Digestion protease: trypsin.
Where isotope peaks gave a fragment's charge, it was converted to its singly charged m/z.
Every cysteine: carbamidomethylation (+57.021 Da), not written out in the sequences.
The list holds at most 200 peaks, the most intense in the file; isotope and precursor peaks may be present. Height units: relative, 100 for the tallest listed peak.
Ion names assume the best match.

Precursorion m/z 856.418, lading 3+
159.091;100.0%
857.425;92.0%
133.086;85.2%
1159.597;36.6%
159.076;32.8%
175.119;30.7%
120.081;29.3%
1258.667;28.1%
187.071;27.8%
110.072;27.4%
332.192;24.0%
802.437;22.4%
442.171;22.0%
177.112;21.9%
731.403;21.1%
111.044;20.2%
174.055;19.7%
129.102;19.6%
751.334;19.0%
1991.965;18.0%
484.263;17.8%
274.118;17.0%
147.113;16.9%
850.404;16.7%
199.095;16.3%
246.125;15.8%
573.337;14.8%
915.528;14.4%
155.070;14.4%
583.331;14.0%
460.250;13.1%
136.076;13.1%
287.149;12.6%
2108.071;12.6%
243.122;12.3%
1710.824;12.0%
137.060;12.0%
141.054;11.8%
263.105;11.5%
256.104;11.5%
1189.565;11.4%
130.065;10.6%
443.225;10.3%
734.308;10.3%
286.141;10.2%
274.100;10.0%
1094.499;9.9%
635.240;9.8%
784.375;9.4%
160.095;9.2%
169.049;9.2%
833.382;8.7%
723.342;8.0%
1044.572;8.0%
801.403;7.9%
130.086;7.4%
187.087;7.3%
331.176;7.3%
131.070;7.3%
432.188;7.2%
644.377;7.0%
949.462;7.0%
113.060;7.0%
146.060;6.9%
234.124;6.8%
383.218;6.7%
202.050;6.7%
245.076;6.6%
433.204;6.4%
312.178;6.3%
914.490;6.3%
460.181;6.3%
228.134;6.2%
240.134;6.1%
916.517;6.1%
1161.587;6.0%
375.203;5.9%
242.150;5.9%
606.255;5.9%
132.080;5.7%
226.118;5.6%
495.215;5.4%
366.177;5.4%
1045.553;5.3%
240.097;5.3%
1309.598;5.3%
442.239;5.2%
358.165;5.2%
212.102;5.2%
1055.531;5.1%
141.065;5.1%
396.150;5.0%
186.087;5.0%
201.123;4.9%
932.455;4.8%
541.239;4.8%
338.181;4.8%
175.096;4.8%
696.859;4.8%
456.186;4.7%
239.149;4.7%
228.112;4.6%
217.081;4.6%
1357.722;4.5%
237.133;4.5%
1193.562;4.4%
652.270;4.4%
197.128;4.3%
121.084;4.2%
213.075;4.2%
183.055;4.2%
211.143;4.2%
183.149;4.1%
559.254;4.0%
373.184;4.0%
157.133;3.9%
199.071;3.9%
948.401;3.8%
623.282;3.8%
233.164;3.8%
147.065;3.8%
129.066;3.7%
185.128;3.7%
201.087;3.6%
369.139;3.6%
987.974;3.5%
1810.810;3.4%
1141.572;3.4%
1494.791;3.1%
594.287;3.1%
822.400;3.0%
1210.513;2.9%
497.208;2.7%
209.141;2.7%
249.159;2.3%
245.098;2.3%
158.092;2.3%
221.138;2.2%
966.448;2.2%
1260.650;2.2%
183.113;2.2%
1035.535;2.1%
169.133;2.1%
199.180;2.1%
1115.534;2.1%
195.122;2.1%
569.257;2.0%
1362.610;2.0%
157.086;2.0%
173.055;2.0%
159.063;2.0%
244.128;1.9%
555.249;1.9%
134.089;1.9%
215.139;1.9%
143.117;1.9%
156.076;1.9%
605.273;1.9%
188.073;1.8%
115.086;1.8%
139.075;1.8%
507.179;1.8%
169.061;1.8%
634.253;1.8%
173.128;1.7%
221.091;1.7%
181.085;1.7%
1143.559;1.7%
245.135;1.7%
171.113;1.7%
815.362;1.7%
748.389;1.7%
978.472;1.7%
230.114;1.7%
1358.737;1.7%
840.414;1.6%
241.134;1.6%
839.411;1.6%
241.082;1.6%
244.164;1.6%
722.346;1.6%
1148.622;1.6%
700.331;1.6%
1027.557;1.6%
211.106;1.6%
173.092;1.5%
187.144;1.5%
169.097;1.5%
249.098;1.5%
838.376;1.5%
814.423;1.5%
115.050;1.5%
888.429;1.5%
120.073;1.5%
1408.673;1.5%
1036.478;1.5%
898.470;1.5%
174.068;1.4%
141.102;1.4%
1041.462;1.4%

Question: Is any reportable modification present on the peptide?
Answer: Yes, modified as follows: deamidation on N13.

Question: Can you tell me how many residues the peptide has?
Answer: 23 residues in total.

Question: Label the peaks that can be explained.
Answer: 159.09 [W immonium], 1159.60 [y11], 159.08 [a2], 1258.67 [y12], 187.07 [b2], 110.07 [H immonium], 332.19 [y3], 802.44 [y8], 442.17 [b4-H2O], 731.40 [y7], 129.10 [y1-H2O], 1991.97 [y18-NH3], 147.11 [y1], 850.40 [parent-H2O 3+], 573.34 [y5], 915.53 [y9], 460.25 [y4], 2108.07 [y19], 443.23 [y4-NH3], 274.10 [b3], 160.10 [W immonium 13C], 1044.57 [y10], 130.09 [y1-NH3], 432.19 [a4], 644.38 [y6], 460.18 [b4], 366.18 [EHV internal], 1309.60 [b11], 442.24 [y4-H2O], 212.10 [ASA-H2O internal], 396.15 [EEH internal], 932.46 [y17-NH3 2+], 541.24 [b5-H2O], 1357.72 [y13], 559.25 [b5], 1141.57 [y11-H2O], 1494.79 [y14], 1210.51 [b10], 188.07 [b2 13C], 169.06 [b2-H2O], 815.36 [b7], 230.11 [ASA internal], 1358.74 [y13 13C], 1027.56 [y10-NH3], 1408.67 [b12]

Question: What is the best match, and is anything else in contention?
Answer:
- DASWVQQEEHVVN[Deamidated]ELASALQGQK: highly likely

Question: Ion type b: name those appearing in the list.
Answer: b2, b3, b4, b5, b7, b10, b11 and b12.

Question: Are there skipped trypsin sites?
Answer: Missed sites: 0.